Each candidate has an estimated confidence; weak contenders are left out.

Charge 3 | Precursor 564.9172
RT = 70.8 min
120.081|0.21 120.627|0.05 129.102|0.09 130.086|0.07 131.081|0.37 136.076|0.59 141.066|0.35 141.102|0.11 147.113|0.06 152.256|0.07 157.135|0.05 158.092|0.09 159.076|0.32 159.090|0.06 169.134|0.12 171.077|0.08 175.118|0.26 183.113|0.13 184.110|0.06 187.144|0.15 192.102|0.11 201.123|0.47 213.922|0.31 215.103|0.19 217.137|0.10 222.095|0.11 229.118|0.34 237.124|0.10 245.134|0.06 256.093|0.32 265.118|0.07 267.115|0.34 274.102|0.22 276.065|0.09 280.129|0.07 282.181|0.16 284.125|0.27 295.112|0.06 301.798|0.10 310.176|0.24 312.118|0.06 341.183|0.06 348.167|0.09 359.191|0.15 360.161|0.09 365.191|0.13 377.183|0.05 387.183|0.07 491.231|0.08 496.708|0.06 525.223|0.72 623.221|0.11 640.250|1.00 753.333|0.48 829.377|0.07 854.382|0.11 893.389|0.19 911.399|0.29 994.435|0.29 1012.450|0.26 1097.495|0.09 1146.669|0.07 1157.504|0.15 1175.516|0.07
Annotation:
m/z 640.250: y4
m/z 525.223: y3
m/z 136.076: imm Y
m/z 753.333: y5
m/z 201.123: internal DI-CO
m/z 131.081: a2
m/z 141.066: b2-H2O
m/z 229.118: internal DI
m/z 267.115: internal MY-CO
m/z 256.093: b3-H2O
m/z 159.076: b2
m/z 911.399: y7
m/z 994.435: y8-H2O
m/z 1012.450: y8
m/z 175.118: y1
m/z 274.102: b3
m/z 893.389: y7-H2O
m/z 1157.504: y9-H2O
m/z 359.191: a4
m/z 365.191: y2
m/z 854.382: y6
m/z 623.221: y4-NH3
m/z 237.124: internal YT-CO
m/z 217.137: internal IM-CO
m/z 360.161: internal DIM
m/z 348.167: y2-NH3
m/z 158.092: y1-NH3
m/z 276.065: internal DC(cam)
m/z 387.183: b4
m/z 1175.516: y9
m/z 265.118: internal YT
m/z 295.112: internal MY
m/z 245.134: internal IM
m/z 159.090: imm W
m/z 312.118: y4-NH3 2+
Leading candidate: GTDIMYTGTLDC(cam)W(kyn)R
Probability correct: 90%
Next best: n/a
Formula: C71H109N19O25S2
Precursor error: +0.8 ppm
Matched intensity: 72%
Bonds covered: 12 of 13
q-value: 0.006

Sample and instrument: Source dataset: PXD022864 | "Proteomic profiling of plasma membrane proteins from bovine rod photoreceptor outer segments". Species listed for the study: Bos taurus and Mus musculus. Conditions of this sample: material: retina serial section; section number: 3. Digestion was done with trypsin. The peptide ions were fragmented by HCD; the mass spectrometer was Q Exactive HF.